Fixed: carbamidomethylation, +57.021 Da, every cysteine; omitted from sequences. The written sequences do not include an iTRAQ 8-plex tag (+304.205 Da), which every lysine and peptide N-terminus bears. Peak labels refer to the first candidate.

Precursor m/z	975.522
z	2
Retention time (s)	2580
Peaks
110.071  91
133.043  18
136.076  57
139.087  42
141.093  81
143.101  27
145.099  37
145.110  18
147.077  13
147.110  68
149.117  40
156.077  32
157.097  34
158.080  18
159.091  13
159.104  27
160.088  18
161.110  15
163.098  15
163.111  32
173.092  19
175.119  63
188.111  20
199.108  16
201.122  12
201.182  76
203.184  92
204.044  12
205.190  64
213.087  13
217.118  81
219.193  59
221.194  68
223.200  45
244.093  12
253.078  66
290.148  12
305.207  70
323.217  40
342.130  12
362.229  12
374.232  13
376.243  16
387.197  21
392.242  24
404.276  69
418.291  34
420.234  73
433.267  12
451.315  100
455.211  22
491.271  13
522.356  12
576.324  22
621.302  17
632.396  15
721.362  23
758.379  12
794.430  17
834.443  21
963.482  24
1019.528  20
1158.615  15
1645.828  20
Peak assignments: y1 +K at 451.315; b1 +D at 420.234; b2 +A at 491.271; b4 +TE at 721.362; b5 +I at 834.443; b6 +E at 963.482; a1 at 392.242; intact tag at 305.207
Leading candidate: DATEIEFAGNFK
Chance of being right: 80%
Precursor neutral mass: 1949.029 Da

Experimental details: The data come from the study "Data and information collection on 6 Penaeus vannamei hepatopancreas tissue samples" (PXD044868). Organism: Penaeus vannamei. Experimental condition: material: hepatopancreas; treatment: white spot syndrome virus infection; time: 12 h post infection. Proteins were digested with trypsin. Source instrument: Q Exactive HF.